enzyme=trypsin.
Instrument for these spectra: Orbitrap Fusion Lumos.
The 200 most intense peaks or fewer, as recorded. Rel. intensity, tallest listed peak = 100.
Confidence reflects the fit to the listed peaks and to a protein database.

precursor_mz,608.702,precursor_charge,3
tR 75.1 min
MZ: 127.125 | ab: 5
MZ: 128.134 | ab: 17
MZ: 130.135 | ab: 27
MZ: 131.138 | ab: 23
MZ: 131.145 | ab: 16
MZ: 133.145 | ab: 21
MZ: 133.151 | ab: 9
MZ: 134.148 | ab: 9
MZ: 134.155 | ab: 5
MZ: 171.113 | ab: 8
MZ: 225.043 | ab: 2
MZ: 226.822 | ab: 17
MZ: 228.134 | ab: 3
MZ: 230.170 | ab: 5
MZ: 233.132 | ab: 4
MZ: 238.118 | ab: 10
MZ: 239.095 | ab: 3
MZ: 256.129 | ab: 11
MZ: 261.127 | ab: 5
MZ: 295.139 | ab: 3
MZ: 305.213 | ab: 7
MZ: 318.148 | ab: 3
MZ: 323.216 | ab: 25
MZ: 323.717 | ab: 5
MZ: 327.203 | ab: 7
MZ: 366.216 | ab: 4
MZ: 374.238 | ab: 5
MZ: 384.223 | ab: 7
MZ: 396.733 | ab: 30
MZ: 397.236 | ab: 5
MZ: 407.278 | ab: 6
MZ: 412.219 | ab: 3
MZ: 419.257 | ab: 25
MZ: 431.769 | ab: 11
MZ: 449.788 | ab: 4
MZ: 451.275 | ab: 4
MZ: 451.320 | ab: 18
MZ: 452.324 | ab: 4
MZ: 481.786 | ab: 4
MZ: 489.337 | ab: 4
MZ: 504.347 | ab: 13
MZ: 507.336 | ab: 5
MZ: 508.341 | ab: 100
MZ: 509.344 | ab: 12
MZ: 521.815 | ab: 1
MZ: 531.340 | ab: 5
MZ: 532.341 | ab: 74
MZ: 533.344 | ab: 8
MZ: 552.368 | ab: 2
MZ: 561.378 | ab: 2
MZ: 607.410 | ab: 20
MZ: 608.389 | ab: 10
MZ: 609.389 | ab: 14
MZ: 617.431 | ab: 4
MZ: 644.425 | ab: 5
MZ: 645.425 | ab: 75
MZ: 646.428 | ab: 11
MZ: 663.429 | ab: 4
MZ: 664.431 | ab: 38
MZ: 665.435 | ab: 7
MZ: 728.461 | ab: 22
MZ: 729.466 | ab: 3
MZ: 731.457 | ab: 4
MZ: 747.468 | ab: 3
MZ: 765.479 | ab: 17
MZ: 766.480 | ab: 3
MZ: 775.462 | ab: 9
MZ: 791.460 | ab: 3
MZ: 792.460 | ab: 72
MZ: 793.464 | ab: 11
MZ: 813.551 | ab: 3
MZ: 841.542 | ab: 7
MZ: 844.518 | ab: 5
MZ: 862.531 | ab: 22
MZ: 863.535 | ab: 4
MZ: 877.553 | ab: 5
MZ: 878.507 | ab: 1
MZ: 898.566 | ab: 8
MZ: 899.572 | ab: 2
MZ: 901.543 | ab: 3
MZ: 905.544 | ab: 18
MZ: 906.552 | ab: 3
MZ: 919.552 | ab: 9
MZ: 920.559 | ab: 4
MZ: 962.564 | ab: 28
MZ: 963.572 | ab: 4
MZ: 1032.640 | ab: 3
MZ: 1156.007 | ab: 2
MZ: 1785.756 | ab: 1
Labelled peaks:
451.320 y1
508.341 y2
664.431 y4
765.479 y5
862.531 y6
431.769 y6++
919.552 y7
1032.640 y8
419.257 b1
532.341 b2
645.425 b3
792.460 b4
905.544 b5
962.564 b6
747.468 y5-H2O
374.238 y5-H2O++
844.518 y6-H2O
901.543 y7-H2O
451.275 y7-H2O++
728.461 b4-CH4SO
841.542 b5-CH4SO
898.566 b6-CH4SO
504.347 a2
617.431 a3
877.553 a5
171.113 internal IG
233.132 internal LM[Oxidation]-CO
238.118 internal GPT-H2O
256.129 internal GPT
261.127 internal LM[Oxidation]
318.148 internal M[Oxidation]IG
412.219 internal PTGVG
305.213 cleaved tag
127.125 reporter ion
128.134 reporter ion
130.135 reporter ion
131.138 reporter ion
131.145 reporter ion
133.145 reporter ion
133.151 reporter ion
134.148 reporter ion
134.155 reporter ion
452.324 y1 isotope
509.344 y2 isotope
533.344 b2 isotope
646.428 b3 isotope
665.435 y4 isotope
729.466 b4-CH4SO isotope
766.480 y5 isotope
793.464 b4 isotope
863.535 y6 isotope
899.572 b6-CH4SO isotope
906.552 b5 isotope
920.559 y7 isotope
963.572 b6 isotope
Proposed sequence: [TMTpro]-NILM[Oxidation]IGPTGVGK[TMTpro]
Confidence: 0.99
PTMs: a TMTpro tag on the N-terminus, oxidation on M4 and a TMTpro tag on K12
Monoisotopic mass: 1823.0836 Da
Share of listed intensity explained: 79%
Bond coverage: 10 of 11
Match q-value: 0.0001
Precursor neutral mass: 1823.084 Da
Residues the ladder does not order: G9-V10